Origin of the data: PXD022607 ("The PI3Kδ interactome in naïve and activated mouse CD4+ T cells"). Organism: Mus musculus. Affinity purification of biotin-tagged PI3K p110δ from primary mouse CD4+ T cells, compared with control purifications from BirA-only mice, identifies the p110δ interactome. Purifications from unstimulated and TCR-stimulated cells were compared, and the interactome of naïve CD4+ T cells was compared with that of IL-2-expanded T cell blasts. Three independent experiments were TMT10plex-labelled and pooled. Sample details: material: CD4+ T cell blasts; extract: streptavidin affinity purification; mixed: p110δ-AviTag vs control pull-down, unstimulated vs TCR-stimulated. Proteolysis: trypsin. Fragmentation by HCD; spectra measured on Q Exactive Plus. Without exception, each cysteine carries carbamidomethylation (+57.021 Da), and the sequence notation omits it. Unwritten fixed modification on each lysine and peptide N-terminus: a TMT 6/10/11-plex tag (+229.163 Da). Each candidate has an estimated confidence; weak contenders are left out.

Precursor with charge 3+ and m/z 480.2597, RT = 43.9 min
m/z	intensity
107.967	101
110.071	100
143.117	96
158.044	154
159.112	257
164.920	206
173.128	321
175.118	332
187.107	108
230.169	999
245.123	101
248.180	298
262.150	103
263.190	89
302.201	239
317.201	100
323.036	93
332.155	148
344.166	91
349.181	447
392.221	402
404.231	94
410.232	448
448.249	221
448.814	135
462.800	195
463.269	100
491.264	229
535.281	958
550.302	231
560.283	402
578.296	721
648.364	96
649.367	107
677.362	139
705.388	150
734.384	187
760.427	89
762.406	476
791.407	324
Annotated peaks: y_1 175.12, y_2 262.15, y_3 349.18, y_4 448.25, y_5 535.28, y_6 648.36, y_7 705.39, y_8 762.41, b_1 317.20, b_2 404.23, b_3 491.26, b_4 578.30, b_5 677.36, b_6 734.38, b_7 791.41, y_2-NH3 245.12, y_3-NH3 332.16, b_4-H2O 560.28, a_3 463.27, a_4 550.30, a_5 649.37, internal SV-CO 159.11, internal SV 187.11, whole tag 230.17
Peptide matches:
- SSSSVGGLSVSSR (99%)
Mods: only the fixed ones; Calculated mass: 1437.7626 Da; Error: -3.7 ppm; Backbone bonds with an ion: 12 of 12; Measured neutral mass: 1437.757 Da; Residues the ladder does not order: none